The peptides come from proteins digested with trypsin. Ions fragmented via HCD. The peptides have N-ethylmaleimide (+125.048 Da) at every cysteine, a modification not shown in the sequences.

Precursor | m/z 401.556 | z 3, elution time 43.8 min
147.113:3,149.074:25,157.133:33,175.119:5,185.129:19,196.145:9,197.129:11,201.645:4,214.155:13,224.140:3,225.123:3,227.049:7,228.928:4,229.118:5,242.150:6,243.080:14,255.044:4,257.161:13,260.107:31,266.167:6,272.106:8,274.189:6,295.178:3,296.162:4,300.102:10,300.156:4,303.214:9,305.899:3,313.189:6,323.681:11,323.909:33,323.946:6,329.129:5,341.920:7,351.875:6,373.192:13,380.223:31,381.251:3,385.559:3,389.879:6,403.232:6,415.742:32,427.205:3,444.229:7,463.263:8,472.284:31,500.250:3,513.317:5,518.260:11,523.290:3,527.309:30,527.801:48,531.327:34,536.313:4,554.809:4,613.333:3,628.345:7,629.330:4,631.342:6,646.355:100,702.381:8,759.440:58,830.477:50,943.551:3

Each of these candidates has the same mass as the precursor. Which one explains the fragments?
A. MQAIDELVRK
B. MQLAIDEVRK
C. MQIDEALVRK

B, that is, MQLAIDEVRK.

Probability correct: 0.99
Explained peaks: y1+ +K 147.113 | y2+ +R 303.214 | y3++ +V 201.645 | y4+ +E 531.327 | y4++ 266.167 | y5+ +D 646.355 | y5++ 323.681 | y6+ +I 759.440 | y6++ 380.223 | y7+ +A 830.477 | y7++ 415.742 | y8++ +L 472.284 | y9++ +Q 536.313 | b2+ +MQ 260.107 | b3+ +L 373.192 | b4+ +A 444.229 | y4-H2O+ 513.317 | y4-H2O++ 257.161 | y5-H2O+ 628.345 | y5-NH3+ 629.330 | y9-H2O++ 527.309 | y9-NH3++ 527.801 | b2-NH3+ 243.080 | b4-NH3+ 427.205 | int(LA-CO) 157.133 | int(LA) 185.129 | int(QL-CO) 214.155 | int(ID) 229.118 | int(QL) 242.150 | int(AID) 300.156 | int(QLA) 313.189 | int(DEVR) 500.250